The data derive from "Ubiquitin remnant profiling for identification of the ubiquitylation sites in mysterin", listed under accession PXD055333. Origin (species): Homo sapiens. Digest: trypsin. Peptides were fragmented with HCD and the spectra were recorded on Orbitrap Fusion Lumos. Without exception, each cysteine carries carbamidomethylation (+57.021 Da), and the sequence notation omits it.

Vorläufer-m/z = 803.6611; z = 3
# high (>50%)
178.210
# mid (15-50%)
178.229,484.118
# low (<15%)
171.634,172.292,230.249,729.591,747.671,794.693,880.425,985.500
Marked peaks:
| m/z | ion |
|---|---|
| 880.43 | y8 |
Assignment: [Acetyl]-M[Oxidation]DGEEK[GG]TYGGCEGPDAMYVK (prob. 0.55) / none of these (prob. 0.45)